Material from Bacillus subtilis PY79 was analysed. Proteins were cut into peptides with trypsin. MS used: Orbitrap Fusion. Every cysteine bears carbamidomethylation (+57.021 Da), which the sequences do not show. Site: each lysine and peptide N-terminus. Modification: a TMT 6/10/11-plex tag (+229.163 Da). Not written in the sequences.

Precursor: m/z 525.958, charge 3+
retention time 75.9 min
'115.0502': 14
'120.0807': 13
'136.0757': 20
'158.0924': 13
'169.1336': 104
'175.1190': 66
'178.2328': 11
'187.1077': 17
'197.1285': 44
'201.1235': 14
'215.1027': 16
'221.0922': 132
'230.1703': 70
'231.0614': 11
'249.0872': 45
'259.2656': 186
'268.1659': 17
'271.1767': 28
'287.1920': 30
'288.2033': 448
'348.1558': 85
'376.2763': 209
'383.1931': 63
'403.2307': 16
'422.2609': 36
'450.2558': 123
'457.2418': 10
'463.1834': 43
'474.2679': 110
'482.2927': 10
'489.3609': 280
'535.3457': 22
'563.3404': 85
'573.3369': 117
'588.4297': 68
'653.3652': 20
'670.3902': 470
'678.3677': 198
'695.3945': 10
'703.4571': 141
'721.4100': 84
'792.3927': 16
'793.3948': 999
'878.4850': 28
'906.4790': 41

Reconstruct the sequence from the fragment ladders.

Precursor: m/z 525.958; charge: 3+; neutral mass: 1574.852 Da.

y ladder, read from the C-terminal end, beginning with water plus a proton (19.018):
y1 175.1190: +156.1012 = R
y2 288.2033: +113.0843 = L/I
y3 403.2307: +115.0274 = D
y4 474.2679: +71.0372 = A
y5 573.3369: +99.0690 = V
y6 670.3902: +97.0533 = P
End of the y ladder to MH+: 905.47 = an open gap

b ions read from the N-terminal end; the starting point is a proton (1.007):
b1 287.1920: +286.1847 = G with the terminal +229.16
b2 450.2558: +163.0638 = Y
b3 563.3404: +113.0846 = L/I
b4 678.3677: +115.0273 = D
b5 793.3948: +115.0271 = D
b6 906.4790: +113.0842 = L/I

Result: GYLDDIPVADIR, 1574.851 Da (calculated). The steps do not tell L from I, so the letters chosen there are not shown by the ladders.

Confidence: 99%
Matched peaks:
- 175.1190: y1
- 288.2033: y2
- 403.2307: y3
- 474.2679: y4
- 573.3369: y5
- 670.3902: y6
- 287.1920: b1
- 450.2558: b2
- 563.3404: b3
- 678.3677: b4
- 793.3948: b5
- 906.4790: b6
- 158.0924: y1-NH3
- 271.1767: y2-NH3
- 457.2418: y4-NH3
- 653.3652: y6-NH3
- 422.2609: a2
- 535.3457: a3
- 878.4850: a6
- 169.1336: internal PV-CO
- 197.1285: internal PV
- 231.0614: internal DD
- 268.1659: internal PVA
- 383.1931: internal PVAD
- 136.0757: immonium Y
- 230.1703: intact tag